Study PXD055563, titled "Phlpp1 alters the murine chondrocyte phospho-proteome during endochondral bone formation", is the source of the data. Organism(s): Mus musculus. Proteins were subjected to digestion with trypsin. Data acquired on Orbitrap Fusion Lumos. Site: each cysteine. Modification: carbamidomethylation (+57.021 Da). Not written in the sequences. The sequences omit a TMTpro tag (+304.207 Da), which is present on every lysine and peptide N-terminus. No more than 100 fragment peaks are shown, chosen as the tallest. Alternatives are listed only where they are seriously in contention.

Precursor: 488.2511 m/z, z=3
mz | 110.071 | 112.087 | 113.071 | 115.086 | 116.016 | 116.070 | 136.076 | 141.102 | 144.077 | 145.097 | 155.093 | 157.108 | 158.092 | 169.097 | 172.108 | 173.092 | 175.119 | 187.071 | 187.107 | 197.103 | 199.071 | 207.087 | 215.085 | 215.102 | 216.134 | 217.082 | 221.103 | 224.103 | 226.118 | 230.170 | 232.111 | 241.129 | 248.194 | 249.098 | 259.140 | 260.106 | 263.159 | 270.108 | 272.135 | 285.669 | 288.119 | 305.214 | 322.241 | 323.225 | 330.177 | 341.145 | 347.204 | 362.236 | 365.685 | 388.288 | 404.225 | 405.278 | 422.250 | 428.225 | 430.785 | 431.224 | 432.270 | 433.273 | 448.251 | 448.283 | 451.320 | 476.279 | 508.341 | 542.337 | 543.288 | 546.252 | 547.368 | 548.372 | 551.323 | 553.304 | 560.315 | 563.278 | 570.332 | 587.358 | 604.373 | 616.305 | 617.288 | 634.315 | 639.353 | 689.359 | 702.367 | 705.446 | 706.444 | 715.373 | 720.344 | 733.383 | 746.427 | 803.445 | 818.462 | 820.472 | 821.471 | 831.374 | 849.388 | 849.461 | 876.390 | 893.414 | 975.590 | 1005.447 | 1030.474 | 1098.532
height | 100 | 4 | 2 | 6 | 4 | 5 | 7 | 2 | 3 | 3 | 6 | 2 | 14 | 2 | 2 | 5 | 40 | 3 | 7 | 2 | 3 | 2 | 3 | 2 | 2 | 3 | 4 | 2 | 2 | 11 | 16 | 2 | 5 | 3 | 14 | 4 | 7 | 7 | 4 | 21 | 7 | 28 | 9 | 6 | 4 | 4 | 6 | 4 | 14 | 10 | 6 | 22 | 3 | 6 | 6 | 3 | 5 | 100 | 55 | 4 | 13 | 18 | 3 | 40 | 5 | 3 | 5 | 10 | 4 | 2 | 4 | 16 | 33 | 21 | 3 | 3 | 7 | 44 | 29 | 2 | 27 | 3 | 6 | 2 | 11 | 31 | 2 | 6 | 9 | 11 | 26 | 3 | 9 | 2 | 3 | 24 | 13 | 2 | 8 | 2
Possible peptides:
1. QHCVADTATR - 99%
Modifications: only the fixed ones | Formula: C53[13C]7H100N18[15N]2O20S | Error: -0.3 ppm | Bonds covered: 8 of 9 | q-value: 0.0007 | Neutral mass: 1461.731 Da | Residues the ladder does not order: A8-T9
Annotation:
y1 +R: 175.119
y3 +AT: 347.204
y4 +T: 448.251
y5 +D: 563.278
y6 +A: 634.315
y7 +V: 733.383
y8 +C: 893.414
y9 +H: 1030.474
b1 +Q: 433.273
b2 +H: 570.332
b2^2: 285.669
b3^2 +C: 365.685
y1-H2O: 157.108
y1-NH3: 158.092
y2-NH3: 259.140
y3-NH3: 330.177
y4-NH3: 431.224
y5-NH3: 546.252
y6-H2O: 616.305
y6-NH3: 617.288
y7-H2O: 715.373
y8-NH3: 876.390
b2-NH3: 553.304
b7-H2O: 1098.532
a1: 405.278
a2: 542.337
a3: 702.367
int(TA-CO): 145.097
int(TA): 173.092
int(AD): 187.071
int(DT-H2O): 199.071
int(DT): 217.082
int(CV-CO): 232.111
int(CV): 260.106
int(ADT-H2O): 270.108
int(ADT): 288.119
immonium H: 110.071
immonium R-NH3: 112.087
cleaved tag: 305.214